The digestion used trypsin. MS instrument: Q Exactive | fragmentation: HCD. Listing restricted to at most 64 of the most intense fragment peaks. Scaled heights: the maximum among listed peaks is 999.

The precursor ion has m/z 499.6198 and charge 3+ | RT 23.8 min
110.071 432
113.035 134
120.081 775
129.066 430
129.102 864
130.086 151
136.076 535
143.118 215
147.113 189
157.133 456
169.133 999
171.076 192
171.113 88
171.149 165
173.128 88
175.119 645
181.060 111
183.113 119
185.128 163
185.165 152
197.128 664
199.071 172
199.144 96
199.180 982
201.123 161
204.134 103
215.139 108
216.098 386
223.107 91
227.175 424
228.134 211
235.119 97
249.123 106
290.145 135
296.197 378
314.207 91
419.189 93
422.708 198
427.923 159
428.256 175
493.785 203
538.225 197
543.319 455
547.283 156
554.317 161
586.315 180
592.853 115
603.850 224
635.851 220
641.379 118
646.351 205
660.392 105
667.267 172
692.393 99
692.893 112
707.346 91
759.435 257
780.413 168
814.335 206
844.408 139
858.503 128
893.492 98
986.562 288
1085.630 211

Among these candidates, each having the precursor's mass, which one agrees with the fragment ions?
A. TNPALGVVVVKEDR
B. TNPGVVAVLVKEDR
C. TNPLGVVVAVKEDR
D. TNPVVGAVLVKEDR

It's D: TNPVVGAVLVKEDR. Matching the b and y ions to the spectrum gives 8 for A, 10 for B, 8 for C and 14 for D.

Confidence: 99%
What each peak is:
m/z 175.12: y1
m/z 199.07: b2-NH3
m/z 216.10: b2
m/z 228.13: int VGA
m/z 290.15: y2
m/z 296.20: int PVV
m/z 419.19: y3
m/z 427.92: y12+++
m/z 428.26: y12+++ iso1
m/z 493.79: y9++
m/z 543.32: y10++
m/z 547.28: y4
m/z 592.85: y11++
m/z 641.38: y12++
m/z 646.35: y5
m/z 759.44: y6
m/z 858.50: y7
m/z 986.56: y9
m/z 1085.63: y10